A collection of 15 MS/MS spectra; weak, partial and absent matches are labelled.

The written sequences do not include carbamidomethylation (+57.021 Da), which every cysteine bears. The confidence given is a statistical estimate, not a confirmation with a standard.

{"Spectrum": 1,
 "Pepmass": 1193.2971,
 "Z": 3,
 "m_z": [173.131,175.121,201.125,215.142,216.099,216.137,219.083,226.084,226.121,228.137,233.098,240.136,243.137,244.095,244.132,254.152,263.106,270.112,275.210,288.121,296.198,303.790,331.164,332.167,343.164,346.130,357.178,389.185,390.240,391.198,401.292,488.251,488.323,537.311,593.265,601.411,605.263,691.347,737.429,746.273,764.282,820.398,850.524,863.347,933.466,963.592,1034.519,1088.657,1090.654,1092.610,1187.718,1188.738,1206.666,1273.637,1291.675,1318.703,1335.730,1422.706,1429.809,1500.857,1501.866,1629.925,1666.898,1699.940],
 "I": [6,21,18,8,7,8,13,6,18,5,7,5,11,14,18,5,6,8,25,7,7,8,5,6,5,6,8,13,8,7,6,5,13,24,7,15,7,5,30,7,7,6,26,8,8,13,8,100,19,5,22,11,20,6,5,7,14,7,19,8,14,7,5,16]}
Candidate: unassigned

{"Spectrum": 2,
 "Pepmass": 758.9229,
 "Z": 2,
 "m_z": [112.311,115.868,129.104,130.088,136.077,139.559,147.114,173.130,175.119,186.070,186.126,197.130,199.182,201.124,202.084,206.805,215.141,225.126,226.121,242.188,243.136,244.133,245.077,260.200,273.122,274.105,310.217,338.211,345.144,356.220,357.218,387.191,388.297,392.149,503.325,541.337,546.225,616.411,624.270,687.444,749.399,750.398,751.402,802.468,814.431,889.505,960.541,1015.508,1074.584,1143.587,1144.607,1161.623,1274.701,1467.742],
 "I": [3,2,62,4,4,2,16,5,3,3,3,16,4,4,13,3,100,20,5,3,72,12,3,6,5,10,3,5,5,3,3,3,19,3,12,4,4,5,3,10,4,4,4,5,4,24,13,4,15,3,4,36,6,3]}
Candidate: unassigned

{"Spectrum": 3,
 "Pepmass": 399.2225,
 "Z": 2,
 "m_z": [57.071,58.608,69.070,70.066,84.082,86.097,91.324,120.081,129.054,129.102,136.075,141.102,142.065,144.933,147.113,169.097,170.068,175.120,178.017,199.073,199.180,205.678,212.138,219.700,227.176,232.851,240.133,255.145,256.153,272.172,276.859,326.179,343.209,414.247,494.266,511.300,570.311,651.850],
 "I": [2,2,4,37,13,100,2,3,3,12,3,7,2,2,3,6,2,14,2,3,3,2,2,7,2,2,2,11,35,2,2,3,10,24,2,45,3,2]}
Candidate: [Acetyl]-EIPAAPR with an M+2 precursor
Estimated probability: 99%
PTMs: acetylation on the N-terminus
Calculated monoisotopic mass: 794.4287 Da
Fragment ions:
L/I immonium: 86.097
y5: 511.300
P immonium: 70.066
y5^2: 256.153
y4: 414.247
y1: 175.120
y2-17: 255.145
y3: 343.209
internal-PA-28: 141.102
internal-PA: 169.097
y3-17: 326.179
internal-PAA: 240.133
y2: 272.172

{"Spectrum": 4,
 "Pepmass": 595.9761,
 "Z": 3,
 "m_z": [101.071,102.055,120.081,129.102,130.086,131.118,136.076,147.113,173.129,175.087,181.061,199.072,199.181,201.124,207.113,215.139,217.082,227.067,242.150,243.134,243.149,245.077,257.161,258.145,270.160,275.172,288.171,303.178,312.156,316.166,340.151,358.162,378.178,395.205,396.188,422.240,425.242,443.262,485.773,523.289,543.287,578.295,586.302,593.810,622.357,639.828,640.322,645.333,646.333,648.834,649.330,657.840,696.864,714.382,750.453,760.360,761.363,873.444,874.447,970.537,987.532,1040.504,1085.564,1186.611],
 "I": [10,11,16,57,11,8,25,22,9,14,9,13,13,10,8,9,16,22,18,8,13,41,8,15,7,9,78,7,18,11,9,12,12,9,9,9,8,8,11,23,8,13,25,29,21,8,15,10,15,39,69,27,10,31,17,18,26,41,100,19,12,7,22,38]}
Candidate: no reliable match

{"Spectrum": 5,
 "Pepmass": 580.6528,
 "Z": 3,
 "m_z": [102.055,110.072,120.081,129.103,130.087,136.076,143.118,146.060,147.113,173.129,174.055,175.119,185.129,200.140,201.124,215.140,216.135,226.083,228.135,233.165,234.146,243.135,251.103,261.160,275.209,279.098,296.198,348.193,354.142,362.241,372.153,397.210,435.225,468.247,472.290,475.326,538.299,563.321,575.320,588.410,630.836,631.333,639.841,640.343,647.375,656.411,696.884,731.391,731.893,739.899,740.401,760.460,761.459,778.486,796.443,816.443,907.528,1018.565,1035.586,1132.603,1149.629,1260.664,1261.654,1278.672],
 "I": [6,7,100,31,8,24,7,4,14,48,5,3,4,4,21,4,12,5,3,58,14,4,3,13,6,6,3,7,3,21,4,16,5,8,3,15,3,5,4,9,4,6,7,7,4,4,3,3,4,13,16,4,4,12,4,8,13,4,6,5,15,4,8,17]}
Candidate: no confident match

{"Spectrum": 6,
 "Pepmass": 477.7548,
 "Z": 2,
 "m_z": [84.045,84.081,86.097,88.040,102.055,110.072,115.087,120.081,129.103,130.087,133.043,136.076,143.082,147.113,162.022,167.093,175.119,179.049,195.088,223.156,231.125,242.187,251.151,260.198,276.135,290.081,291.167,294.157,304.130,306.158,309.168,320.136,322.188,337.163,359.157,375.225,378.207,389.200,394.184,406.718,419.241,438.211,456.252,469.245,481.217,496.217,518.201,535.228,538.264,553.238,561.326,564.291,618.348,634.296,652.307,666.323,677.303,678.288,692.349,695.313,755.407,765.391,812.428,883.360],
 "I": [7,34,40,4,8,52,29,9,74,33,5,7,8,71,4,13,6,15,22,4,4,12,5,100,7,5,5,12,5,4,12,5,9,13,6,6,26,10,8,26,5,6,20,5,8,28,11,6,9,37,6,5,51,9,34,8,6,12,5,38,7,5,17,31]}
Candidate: [Acetyl]-VGHGSVDLK with an M+1 precursor
Estimated probability: 90%
PTMs: acetylation on the N-terminus
Calculated monoisotopic mass: 952.4978 Da
Fragment ions:
y2: 260.198
y1-18: 129.103
y1: 147.113
H immonium: 110.072
y6: 618.348
L/I immonium: 86.097
K-17 immonium: 84.081
y1-17: 130.087
y7^2: 378.207
y8^2: 406.718
y8: 812.428
y2-18: 242.187
y7: 755.407
internal-GSVD: 359.157
y3: 375.225
y5: 561.326
D immonium: 88.040

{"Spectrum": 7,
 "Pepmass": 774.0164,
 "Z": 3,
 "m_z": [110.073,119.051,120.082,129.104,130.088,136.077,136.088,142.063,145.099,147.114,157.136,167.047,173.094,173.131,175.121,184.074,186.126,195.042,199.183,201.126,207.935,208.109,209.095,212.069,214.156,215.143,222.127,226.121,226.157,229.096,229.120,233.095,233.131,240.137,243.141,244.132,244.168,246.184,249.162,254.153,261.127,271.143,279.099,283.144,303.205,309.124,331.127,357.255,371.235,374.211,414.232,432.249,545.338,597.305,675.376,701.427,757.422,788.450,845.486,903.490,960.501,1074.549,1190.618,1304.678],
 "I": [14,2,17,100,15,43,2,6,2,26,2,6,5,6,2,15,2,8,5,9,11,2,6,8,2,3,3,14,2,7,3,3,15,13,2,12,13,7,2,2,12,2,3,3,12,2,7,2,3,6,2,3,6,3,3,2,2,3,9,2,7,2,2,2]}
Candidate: no confident match

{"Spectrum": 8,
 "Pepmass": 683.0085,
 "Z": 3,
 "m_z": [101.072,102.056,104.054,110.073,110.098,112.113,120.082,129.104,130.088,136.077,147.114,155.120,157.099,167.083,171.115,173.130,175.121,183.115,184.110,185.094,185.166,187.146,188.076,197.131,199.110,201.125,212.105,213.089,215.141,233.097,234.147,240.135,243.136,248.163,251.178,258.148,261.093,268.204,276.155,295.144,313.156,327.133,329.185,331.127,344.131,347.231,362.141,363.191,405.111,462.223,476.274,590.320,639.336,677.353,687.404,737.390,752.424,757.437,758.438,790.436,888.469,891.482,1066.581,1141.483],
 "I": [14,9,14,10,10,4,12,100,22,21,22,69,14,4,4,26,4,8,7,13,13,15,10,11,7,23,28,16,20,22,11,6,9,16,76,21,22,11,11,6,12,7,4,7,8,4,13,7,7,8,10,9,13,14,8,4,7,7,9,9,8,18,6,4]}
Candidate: no confident match

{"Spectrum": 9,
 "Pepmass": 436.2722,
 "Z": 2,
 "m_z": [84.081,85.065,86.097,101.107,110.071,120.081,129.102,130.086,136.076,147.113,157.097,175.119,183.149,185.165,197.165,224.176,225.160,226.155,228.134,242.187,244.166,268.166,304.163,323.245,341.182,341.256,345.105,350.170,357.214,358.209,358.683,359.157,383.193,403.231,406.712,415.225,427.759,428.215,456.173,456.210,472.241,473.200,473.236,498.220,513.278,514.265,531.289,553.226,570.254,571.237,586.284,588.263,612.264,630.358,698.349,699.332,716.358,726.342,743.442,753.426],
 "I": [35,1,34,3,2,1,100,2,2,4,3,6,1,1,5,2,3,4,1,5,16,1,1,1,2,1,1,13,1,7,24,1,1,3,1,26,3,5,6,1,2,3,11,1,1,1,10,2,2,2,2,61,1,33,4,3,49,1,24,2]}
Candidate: KIN[Deamidated]LNLR
Estimated probability: 65%
Runners-up: KINLN[Deamidated]LR (prob. 30%)
The site of the modification is ambiguous.
Fragment ions (best match):
K-17 immonium: 84.081
L/I immonium: 86.097
y5: 630.358
y6: 743.442
y1: 175.119
b2: 242.187
a1: 101.107
prec-17^2: 427.759
b2-17: 225.160
b2-18: 224.176
b3: 357.214

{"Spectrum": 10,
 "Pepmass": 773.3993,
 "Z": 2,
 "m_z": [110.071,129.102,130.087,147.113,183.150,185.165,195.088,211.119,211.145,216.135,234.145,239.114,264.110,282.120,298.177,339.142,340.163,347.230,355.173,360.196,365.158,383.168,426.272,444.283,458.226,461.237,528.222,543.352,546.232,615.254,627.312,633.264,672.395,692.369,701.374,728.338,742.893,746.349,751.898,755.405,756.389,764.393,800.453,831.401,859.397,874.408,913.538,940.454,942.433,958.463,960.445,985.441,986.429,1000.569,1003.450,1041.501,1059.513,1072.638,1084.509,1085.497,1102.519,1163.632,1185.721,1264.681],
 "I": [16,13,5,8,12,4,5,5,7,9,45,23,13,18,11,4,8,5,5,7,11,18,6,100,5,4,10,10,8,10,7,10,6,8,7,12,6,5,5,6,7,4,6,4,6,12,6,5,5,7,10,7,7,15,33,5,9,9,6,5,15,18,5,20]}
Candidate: not identified

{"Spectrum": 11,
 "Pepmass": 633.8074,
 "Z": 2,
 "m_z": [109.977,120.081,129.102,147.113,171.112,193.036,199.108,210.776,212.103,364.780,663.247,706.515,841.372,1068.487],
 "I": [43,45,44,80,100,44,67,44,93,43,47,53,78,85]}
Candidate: none found

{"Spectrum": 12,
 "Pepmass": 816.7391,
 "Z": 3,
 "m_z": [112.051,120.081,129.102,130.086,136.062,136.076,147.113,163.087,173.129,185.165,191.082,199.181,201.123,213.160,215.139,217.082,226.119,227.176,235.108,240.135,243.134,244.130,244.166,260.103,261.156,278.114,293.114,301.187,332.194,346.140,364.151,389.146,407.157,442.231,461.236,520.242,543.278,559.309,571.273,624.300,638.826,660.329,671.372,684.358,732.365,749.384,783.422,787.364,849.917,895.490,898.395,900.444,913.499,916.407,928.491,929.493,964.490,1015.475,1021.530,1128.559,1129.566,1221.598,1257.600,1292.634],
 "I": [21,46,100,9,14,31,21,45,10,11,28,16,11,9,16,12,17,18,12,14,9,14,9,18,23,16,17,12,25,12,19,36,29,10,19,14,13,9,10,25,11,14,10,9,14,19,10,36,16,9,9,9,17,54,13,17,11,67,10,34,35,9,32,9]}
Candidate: [Acetyl]-FSEIKTPSEKEIVEYYEANK with an M+2 precursor
Estimated probability: 75%
Runners-up: FSEIK[Acetyl]TPSEKEIVEYYEANK with an M+2 precursor (prob. 20%)
The site of the modification is ambiguous.
Fragment ions (best match):
y1-18: 129.102
y8: 1015.475
y7: 916.407
F immonium: 120.081
y6: 787.364
y9 M+1: 1129.566
y9: 1128.559
y10: 1257.600
Y immonium: 136.076
y3: 332.194
y5: 624.300
y2: 261.156
y1: 147.113
y4: 461.236
internal-YEA: 364.151
internal-EY: 293.114
y14^2: 849.917
internal-EI-28: 215.139
y2-17: 244.130
internal-YEA-18: 346.140
internal-SE: 217.082
internal-IV-28: 185.165
y16^2: 964.490
internal-PSEK: 442.231
internal-PSEKE: 571.273
internal-EI: 243.134
y1-17: 130.086
internal-IV: 213.160
y15^2: 900.444
y7-18: 898.395
internal-PSEKEI: 684.358

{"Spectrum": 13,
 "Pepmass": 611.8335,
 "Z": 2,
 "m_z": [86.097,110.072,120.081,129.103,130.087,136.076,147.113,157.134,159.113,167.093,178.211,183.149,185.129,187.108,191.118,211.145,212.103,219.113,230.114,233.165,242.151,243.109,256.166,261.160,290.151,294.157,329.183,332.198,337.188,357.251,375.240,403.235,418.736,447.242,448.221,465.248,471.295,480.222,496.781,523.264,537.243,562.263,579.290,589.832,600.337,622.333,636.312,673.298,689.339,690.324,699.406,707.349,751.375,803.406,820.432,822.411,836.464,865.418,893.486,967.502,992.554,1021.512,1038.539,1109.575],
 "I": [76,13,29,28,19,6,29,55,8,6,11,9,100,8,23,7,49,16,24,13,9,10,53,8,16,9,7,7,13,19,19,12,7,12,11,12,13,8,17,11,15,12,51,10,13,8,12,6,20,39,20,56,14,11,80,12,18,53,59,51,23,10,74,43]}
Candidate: [Acetyl]-SVVGHVENPLK with an M+2 precursor
Estimated probability: 90%
PTMs: acetylation on the N-terminus
Calculated monoisotopic mass: 1219.6561 Da
Fragment ions:
L/I immonium: 86.097
y8: 893.486
internal-VVG: 256.166
y1: 147.113
y1-18: 129.103
y9: 992.554
y6: 699.406
y1-17: 130.087
y3: 357.251
y7: 836.464
y9^2: 496.781
y4: 471.295
H immonium: 110.072
y5: 600.337
y8^2: 447.242
internal-VGH: 294.157
internal-HVEN: 480.222
y7^2: 418.736

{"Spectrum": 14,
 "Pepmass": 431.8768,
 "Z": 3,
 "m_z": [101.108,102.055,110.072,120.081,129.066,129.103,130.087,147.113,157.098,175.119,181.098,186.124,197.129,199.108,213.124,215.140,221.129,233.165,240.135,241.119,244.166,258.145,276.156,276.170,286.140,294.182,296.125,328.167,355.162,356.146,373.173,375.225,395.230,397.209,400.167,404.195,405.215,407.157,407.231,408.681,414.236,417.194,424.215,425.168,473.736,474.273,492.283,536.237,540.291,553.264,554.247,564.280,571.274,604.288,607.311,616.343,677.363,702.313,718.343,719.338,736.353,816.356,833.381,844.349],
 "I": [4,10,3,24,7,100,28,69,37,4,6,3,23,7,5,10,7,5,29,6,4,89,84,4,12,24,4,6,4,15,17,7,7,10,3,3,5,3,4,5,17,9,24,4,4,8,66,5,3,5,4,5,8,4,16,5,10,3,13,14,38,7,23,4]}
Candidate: KEN[Deamidated]NNNFGIDK
Estimated probability: 60%
Runners-up: KENNNN[Deamidated]FGIDK (prob. 10%); KENNN[Deamidated]NFGIDK (prob. 10%); KENN[Deamidated]NNFGIDK (prob. 5%)
The site of the modification is ambiguous.
Fragment ions (best match):
y1-18: 129.103
b2: 258.145
y1: 147.113
b2-18: 240.135
y1-17: 130.087
F immonium: 120.081
b3: 373.173
y4-18: 414.236
b3-17: 356.146
internal-GID: 286.140
E immonium: 102.055
y3: 375.225
b2-17: 241.119
a1: 101.108
b3-18: 355.162

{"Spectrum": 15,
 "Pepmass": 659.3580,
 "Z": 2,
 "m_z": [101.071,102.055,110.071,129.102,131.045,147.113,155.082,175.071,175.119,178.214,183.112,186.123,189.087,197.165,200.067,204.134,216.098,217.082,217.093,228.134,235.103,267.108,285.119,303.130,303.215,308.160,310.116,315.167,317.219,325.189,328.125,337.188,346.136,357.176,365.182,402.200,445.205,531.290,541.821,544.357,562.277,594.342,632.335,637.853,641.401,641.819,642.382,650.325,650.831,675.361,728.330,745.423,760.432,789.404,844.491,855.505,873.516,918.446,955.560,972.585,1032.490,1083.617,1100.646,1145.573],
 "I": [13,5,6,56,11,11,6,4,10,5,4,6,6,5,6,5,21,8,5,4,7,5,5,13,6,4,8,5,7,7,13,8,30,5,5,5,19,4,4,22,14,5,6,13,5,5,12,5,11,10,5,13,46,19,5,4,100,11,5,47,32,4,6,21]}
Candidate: [Acetyl]-SSQ[Deamidated]VLTDQIRK
Estimated probability: 80%
Runners-up: [Acetyl]-SSQVLTDQIRK with an M+1 precursor (prob. 10%)
The 1 Da shift has two readings: isotope or deamidation.
Fragment ions (best match):
y7: 873.516
y1-18: 129.102
y8: 972.585
y6: 760.432
y4: 544.357
Q immonium: 101.071
y1: 147.113
b2: 217.082
a2: 189.087
y2: 303.215
a1: 102.055
internal-DQI: 357.176
y8-17: 955.560
y9-18: 1083.617
y7-18: 855.505

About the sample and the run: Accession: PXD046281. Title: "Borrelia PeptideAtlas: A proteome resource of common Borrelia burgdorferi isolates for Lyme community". Material from Borreliella burgdorferi was analysed. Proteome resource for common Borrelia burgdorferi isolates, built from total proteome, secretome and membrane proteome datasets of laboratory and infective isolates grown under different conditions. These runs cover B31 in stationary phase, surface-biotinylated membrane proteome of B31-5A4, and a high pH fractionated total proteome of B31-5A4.